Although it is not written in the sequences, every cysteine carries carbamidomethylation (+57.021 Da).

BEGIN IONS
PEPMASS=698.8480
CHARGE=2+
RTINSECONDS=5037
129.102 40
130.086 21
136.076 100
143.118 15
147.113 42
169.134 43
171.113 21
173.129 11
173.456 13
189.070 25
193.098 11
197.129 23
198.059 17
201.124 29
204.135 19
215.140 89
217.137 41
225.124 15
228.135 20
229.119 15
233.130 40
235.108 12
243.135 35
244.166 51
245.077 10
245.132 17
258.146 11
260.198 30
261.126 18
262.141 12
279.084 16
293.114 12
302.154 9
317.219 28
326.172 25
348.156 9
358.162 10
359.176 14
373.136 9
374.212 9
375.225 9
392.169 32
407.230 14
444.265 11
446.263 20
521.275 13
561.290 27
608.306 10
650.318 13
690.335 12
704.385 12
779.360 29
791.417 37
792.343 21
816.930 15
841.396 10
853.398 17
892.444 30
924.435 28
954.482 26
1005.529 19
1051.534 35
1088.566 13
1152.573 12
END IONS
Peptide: IMM[+15.9949]LLEENYPK
Estimated confidence: 98%
Modified residues: oxidation on M3; Mass error: +2.6 ppm; Share of listed intensity explained: 36%; Backbone bonds with an ion: 9 of 10; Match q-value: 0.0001; Source protein: Histidine--tRNA ligase (hisS, Q8RGJ5); Species: Fusobacterium nucleatum; Residues the ladder does not order: I1-M2
Peaks accounted for: 147.113 y1, 244.166 y2, 407.230 y3, 521.275 y4, 650.318 y5, 779.360 y6, 892.444 y7, 1005.529 y8, 1152.573 y9, 245.132 b2, 392.169 b3, 129.102 y1-H2O, 130.086 y1-NH3, 1088.566 y9-CH4SO, 217.137 a2, 690.335 parent-NH3^2, 373.136 internal EEN, 374.212 internal M[+15.9949]LL, 136.076 imm(Y)

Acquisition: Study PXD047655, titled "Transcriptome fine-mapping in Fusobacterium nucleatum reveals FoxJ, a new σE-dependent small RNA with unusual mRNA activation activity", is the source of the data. The sample is from Fusobacterium nucleatum subsp. nucleatum ATCC 23726. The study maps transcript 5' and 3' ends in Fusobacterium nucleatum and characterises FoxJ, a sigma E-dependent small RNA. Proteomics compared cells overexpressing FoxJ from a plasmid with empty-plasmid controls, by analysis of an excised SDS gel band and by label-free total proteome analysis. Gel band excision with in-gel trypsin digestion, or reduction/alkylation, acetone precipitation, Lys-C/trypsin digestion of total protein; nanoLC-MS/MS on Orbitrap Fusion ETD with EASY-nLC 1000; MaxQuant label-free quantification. Conditions of this sample: strain: ATCC 23726; material: cells; genome: NZ_CP028109.1. The digest was prepared with trypsin. The fragmentation method was HCD, and the measurements were made on Orbitrap Fusion.